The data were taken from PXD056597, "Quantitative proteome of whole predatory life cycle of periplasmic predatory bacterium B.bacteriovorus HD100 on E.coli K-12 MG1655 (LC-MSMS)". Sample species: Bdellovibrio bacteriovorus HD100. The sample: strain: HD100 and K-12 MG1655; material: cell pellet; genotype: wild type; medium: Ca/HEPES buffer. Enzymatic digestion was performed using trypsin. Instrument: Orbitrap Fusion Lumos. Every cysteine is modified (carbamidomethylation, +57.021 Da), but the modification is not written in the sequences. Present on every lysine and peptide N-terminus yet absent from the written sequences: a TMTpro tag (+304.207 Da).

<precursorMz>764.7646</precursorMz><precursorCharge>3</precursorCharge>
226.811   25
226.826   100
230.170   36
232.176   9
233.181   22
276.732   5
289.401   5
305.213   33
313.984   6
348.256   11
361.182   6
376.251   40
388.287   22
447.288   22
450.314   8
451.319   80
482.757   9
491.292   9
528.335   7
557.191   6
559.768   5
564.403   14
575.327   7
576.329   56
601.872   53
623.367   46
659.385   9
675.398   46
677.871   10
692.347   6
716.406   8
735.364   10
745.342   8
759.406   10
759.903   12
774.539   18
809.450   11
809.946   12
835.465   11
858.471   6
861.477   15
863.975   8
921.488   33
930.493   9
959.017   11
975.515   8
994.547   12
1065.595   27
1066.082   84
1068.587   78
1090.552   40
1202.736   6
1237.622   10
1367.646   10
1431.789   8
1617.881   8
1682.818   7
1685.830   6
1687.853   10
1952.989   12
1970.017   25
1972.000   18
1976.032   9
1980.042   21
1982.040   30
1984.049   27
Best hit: AAEVWNDFKGDK (99%)
Modifications: only the fixed ones
Protein: Tetratricopeptide repeat protein (Bd3409, Q6MHX5)
Organism: Bdellovibrio bacteriovorus
Measured neutral mass: 2291.272 Da
Order not shown by the fragments: none
Identified fragments: cleaved tag = 305.213; a1 = 348.256; b1 = 376.251; b2 = 447.288; y1 = 451.319; y4^2 = 528.335; b3 = 576.329; y5^2 = 601.872; y3 = 623.367; y6^2 = 659.385; b4 = 675.398; y7^2 = 716.406; y8^2 = 809.450; y8^2 M+1 = 809.946; b9^2 = 835.465; b5 = 861.477; b10^2 = 863.975; b11^2 = 921.488; y11^2 = 959.017; b6 = 975.515; b7 = 1090.552; y5 = 1202.736; b8 = 1237.622; y7 = 1431.789; y8 = 1617.881